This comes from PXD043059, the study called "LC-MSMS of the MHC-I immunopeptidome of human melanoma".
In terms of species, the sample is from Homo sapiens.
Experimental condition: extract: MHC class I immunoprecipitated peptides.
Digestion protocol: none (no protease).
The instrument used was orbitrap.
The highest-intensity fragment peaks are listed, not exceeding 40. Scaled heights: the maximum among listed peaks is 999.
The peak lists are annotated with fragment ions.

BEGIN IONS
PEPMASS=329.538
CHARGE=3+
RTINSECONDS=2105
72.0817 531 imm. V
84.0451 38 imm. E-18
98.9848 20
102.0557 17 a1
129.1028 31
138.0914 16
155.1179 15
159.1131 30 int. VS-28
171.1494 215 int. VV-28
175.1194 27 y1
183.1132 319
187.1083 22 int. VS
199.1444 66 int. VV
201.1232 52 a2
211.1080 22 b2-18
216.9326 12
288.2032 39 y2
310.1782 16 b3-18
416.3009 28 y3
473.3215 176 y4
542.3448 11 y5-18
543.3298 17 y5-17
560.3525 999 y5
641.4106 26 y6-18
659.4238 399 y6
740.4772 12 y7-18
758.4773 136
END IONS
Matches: {"EVVVSGKLR": "almost certain, 99%"}
Formula: C43H79N13O13; Intensity explained: 83%; Cleavages seen: 6 of 8; Taxon: Homo sapiens; Neutral mass: 985.592 Da; Residues whose order the peaks leave open: E1-V3